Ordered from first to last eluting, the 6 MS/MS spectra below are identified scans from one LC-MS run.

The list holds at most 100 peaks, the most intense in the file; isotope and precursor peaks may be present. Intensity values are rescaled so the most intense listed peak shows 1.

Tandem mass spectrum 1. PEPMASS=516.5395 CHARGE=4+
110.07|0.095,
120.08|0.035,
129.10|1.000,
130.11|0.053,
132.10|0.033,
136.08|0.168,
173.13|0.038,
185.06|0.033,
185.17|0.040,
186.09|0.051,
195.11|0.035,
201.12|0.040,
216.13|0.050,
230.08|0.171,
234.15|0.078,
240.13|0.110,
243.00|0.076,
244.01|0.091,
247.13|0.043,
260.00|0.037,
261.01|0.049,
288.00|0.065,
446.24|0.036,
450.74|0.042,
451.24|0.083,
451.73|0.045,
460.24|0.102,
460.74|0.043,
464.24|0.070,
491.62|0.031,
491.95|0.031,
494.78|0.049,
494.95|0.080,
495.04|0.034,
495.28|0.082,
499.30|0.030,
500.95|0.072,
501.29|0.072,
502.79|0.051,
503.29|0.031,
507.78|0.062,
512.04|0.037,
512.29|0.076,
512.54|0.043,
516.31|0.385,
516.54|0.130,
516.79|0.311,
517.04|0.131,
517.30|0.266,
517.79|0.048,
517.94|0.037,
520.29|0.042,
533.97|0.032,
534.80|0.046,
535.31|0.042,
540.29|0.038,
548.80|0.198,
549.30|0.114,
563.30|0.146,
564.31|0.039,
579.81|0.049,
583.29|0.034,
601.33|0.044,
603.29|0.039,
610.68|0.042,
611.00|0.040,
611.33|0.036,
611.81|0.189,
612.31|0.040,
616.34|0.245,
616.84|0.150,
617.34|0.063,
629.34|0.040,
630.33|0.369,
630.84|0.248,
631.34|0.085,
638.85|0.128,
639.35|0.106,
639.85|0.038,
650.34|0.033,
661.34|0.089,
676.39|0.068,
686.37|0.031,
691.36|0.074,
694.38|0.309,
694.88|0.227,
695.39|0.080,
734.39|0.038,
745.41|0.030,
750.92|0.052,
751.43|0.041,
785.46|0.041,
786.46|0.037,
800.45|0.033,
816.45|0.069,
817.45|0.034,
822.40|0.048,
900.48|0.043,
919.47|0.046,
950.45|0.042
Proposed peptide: ARRIVQNSNGYKIVTEKS (prob. 90%)
Calculated mass: 2062.1283 Da
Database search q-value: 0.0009
Labelled peaks: {"136.08": "immonium Y", "216.13": "y2-H2O", "234.15": "y2", "464.24": "y4", "500.95": "b13+++", "501.29": "b13+++ iso1", "512.04": "precursor-H2O++++", "512.29": "precursor-NH3++++", "512.54": "precursor-NH3++++ iso1", "516.54": "precursor++++", "520.29": "b9++", "533.97": "b14+++", "540.29": "b10-NH3++", "548.80": "b10++", "549.30": "b10++ iso1", "563.30": "y5", "564.31": "y5 iso1", "610.68": "b16+++", "611.00": "b16+++ iso1", "630.33": "b11++", "630.84": "b11++ iso1", "631.34": "b11++ iso2", "661.34": "y12-H2O++", "676.39": "y6", "694.38": "b12++", "694.88": "b12++ iso1", "695.39": "b12++ iso2", "734.39": "y13++", "750.92": "b13++", "751.43": "b13++ iso1", "800.45": "b14++"}

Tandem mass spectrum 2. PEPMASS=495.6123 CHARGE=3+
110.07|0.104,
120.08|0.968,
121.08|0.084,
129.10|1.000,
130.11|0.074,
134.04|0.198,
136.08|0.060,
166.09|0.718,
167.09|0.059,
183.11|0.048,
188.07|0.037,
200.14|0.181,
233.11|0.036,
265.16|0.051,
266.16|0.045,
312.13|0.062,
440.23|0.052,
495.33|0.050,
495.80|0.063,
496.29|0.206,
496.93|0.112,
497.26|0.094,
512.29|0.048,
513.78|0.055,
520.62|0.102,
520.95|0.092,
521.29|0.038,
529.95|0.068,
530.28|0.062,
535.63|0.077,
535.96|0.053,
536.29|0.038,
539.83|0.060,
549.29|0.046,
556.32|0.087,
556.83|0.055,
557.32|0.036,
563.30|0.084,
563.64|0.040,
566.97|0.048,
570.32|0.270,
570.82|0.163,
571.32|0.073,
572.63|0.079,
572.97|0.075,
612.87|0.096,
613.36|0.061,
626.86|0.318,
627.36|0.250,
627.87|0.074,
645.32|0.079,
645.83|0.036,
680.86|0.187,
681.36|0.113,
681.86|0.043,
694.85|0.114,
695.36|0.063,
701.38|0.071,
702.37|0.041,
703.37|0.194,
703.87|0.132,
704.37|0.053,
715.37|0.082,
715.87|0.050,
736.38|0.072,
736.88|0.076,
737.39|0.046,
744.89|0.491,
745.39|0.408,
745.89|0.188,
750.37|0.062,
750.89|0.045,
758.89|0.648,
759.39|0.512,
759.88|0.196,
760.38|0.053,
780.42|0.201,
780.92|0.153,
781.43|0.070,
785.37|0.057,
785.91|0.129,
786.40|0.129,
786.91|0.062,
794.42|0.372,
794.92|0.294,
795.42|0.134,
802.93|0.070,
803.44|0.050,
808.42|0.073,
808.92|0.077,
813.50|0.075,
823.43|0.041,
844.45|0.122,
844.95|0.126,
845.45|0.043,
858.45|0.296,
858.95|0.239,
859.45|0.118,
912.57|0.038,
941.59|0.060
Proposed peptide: SSHKYVPRAILVD (prob. 90%)
Calculated mass: 1483.8147 Da
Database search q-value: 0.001
Labelled peaks: {"110.07": "immonium H", "134.04": "y1", "136.08": "immonium Y", "233.11": "y2", "312.13": "b3", "440.23": "b4", "513.78": "b9++", "570.32": "b10++", "570.82": "b10++ iso1", "571.32": "b10++ iso2", "626.86": "b11++", "627.36": "b11++ iso1", "627.87": "b11++ iso2"}

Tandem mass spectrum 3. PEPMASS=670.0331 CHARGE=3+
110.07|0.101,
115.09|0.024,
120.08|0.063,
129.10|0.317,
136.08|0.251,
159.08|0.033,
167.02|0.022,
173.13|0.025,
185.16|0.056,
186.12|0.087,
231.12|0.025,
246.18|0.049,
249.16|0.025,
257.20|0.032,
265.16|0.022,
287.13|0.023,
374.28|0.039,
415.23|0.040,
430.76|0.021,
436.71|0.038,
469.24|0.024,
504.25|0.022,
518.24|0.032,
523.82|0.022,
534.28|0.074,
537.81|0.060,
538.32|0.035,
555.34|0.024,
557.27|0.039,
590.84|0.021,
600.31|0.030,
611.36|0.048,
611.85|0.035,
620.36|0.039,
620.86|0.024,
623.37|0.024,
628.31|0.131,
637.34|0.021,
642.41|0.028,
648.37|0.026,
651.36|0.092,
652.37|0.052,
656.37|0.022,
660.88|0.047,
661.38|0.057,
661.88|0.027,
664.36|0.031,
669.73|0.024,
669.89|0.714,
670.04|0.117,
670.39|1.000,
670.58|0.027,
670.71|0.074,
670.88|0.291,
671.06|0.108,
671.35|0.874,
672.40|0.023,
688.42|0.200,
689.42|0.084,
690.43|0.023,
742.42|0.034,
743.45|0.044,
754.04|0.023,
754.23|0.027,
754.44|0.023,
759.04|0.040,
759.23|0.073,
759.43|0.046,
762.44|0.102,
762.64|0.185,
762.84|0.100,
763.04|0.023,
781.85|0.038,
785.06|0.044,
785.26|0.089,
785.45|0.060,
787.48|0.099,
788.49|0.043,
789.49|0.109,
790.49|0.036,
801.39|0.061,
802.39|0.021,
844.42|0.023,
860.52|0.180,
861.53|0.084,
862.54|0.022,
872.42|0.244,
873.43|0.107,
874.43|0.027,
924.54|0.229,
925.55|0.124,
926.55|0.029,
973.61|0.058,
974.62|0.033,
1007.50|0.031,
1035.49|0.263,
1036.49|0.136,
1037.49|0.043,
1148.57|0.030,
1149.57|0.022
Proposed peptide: AADSRATAGAYIASQTVKKV (prob. 99%)
Calculated mass: 2007.0749 Da
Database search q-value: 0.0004
Labelled peaks: {"115.09": "a2", "136.08": "immonium Y", "246.18": "y2", "287.13": "internal ASQ", "374.28": "y3", "430.76": "y8++", "436.71": "b10++", "518.24": "b11++", "664.36": "precursor-NH3+++", "754.44": "y15++", "789.49": "y7", "790.49": "y7 iso1", "801.39": "b9", "802.39": "b9 iso1", "860.52": "y8", "861.53": "y8 iso1", "872.42": "b10", "873.43": "b10 iso1", "874.43": "b10 iso2", "973.61": "y9", "974.62": "y9 iso1", "1007.50": "a11", "1035.49": "b11", "1036.49": "b11 iso1", "1037.49": "b11 iso2", "1148.57": "b12", "1149.57": "b12 iso1"}

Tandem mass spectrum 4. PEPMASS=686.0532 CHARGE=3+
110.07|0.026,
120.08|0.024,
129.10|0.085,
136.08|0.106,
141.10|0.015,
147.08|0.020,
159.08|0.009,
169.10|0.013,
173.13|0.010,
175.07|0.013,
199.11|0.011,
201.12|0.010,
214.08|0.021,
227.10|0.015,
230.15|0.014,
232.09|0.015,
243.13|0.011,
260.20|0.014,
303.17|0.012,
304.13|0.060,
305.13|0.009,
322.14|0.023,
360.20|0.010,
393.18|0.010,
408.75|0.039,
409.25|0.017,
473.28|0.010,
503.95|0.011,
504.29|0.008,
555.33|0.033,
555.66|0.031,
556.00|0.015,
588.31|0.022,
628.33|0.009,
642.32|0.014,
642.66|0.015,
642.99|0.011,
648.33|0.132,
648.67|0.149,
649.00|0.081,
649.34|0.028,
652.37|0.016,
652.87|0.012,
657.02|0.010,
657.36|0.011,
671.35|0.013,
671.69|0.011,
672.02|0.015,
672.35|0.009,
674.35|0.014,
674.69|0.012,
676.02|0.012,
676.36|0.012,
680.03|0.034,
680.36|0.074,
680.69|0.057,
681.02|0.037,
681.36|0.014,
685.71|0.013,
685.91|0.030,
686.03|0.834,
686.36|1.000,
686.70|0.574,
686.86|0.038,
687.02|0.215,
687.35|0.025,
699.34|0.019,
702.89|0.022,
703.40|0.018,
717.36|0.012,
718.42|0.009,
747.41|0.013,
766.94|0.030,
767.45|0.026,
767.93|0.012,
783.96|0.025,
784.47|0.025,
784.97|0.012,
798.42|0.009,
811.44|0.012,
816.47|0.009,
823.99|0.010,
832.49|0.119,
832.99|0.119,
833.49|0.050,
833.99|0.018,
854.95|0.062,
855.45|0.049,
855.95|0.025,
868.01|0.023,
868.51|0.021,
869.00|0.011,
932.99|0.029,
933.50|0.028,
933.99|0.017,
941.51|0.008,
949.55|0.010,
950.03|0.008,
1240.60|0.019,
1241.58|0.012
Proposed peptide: GTYAPPEVPRSKALEVTKL (prob. 90%)
Calculated mass: 2055.1364 Da
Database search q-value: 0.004
Labelled peaks: {"136.08": "immonium Y", "159.08": "b2", "260.20": "y2", "304.13": "b3-H2O", "305.13": "b3-H2O iso1", "322.14": "b3", "393.18": "b4", "783.96": "y14++", "784.47": "y14++ iso1", "784.97": "y14++ iso2", "832.49": "y15++", "832.99": "y15++ iso1", "833.49": "y15++ iso2", "833.99": "y15++ iso3", "868.01": "y16++", "868.51": "y16++ iso1", "949.55": "y17++"}

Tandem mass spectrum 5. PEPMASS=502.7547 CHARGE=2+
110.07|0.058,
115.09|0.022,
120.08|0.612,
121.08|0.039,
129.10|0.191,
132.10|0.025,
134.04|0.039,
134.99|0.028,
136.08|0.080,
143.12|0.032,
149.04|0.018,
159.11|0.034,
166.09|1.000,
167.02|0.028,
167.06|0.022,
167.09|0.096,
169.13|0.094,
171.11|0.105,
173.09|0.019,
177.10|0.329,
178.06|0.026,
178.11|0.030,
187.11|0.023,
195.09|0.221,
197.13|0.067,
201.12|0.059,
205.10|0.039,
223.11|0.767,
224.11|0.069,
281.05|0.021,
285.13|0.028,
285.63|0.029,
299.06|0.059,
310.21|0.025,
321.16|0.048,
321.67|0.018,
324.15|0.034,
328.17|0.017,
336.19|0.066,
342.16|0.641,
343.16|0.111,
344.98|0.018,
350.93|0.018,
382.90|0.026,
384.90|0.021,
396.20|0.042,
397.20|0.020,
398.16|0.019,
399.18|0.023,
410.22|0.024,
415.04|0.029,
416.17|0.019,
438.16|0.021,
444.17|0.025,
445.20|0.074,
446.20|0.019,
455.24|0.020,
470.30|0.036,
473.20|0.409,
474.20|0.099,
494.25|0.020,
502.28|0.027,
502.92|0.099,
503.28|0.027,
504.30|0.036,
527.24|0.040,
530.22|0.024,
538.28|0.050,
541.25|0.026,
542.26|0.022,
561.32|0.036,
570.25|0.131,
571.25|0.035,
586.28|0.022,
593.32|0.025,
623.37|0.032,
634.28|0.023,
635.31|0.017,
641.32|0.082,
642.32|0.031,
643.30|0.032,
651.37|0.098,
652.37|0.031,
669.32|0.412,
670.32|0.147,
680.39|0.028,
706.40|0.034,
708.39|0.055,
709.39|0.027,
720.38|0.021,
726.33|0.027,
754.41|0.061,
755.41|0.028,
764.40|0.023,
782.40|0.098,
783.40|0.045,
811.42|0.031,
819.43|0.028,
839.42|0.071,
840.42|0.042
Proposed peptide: GHFMPVLGF (prob. 99%)
Calculated mass: 1003.4950 Da
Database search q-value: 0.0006
Labelled peaks: {"110.07": "immonium H", "120.08": "immonium F", "121.08": "immonium F iso1", "143.12": "internal LG-CO", "166.09": "y1", "167.09": "y1 iso1", "169.13": "internal PV-CO", "171.11": "internal LG", "195.09": "b2", "197.13": "internal PV", "205.10": "y2-H2O", "223.11": "y2", "224.11": "y2 iso1", "285.13": "internal HF", "285.63": "b5++", "310.21": "internal PVL", "324.15": "b3-H2O", "328.17": "internal MPV", "336.19": "y3", "342.16": "b3", "343.16": "b3 iso1", "416.17": "internal HFM", "445.20": "a4", "446.20": "a4 iso1", "473.20": "b4", "474.20": "b4 iso1", "542.26": "a5", "570.25": "b5", "571.25": "b5 iso1", "641.32": "a6", "642.32": "a6 iso1", "669.32": "b6", "670.32": "b6 iso1", "754.41": "a7", "755.41": "a7 iso1", "764.40": "b7-H2O", "782.40": "b7", "839.42": "b8", "840.42": "b8 iso1"}

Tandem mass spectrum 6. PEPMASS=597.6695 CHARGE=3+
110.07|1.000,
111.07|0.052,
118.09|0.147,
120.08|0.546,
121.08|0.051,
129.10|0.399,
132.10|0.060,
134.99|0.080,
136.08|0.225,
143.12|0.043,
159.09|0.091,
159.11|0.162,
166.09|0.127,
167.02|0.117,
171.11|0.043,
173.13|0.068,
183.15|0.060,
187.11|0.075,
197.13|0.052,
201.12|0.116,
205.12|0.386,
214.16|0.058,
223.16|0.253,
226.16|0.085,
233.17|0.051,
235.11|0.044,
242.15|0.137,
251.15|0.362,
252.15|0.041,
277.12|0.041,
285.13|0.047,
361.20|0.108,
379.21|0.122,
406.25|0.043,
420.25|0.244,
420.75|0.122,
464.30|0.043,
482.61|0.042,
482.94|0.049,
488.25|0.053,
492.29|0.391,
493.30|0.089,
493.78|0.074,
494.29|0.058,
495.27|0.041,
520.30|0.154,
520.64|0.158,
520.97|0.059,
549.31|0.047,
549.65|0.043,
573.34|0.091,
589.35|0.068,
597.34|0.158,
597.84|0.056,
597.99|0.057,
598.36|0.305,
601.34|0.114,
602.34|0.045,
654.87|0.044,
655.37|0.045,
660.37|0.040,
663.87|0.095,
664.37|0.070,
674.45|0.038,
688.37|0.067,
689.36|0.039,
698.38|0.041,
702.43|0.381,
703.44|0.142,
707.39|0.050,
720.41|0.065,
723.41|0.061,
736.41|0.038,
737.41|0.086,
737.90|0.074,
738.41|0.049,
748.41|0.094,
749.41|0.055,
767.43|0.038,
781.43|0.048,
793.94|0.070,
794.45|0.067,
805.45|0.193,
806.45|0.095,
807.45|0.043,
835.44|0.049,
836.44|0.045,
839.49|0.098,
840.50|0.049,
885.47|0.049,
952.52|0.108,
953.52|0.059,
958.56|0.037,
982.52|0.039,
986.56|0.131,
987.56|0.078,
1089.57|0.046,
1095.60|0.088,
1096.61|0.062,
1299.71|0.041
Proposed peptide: HLQIPIHFPKDFLSV (prob. 99%)
Calculated mass: 1789.9879 Da
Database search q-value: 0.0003
Labelled peaks: {"110.07": "immonium H", "111.07": "immonium H iso1", "118.09": "y1", "120.08": "immonium F", "121.08": "immonium F iso1", "173.13": "internal LS-CO", "187.11": "y2-H2O", "201.12": "internal LS", "205.12": "y2", "214.16": "internal LQ-CO", "223.16": "a2", "226.16": "internal PK", "242.15": "internal LQ", "251.15": "b2", "252.15": "b2 iso1", "285.13": "internal HF", "361.20": "b3-H2O", "379.21": "b3", "420.25": "b7++", "420.75": "b7++ iso1", "464.30": "a4", "488.25": "internal FPKD", "492.29": "b4", "493.30": "b4 iso1", "493.78": "b8++", "494.29": "b8++ iso1", "495.27": "internal PIHF", "589.35": "b5", "601.34": "internal PKDFL", "602.34": "internal PKDFL iso1", "654.87": "b11-H2O++", "655.37": "b11-H2O++ iso1", "663.87": "b11++", "664.37": "b11++ iso1", "688.37": "internal PKDFLS", "698.38": "y12-NH3++", "702.43": "b6", "703.44": "b6 iso1", "737.41": "b12++", "737.90": "b12++ iso1", "793.94": "b13++", "794.45": "b13++ iso1", "805.45": "y7", "806.45": "y7 iso1", "807.45": "y7 iso2", "839.49": "b7", "840.50": "b7 iso1", "952.52": "y8", "953.52": "y8 iso1", "958.56": "a8", "986.56": "b8", "987.56": "b8 iso1", "1089.57": "y9", "1299.71": "y11"}

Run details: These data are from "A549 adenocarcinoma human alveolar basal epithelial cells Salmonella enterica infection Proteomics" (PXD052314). Species in the dataset: Escherichia coli and Homo sapiens. The sample: strain: A549; material: cells. The peptides were not produced by a protease digestion step. The fragmentation method was HCD, and the measurements were made on Orbitrap Exploris 480.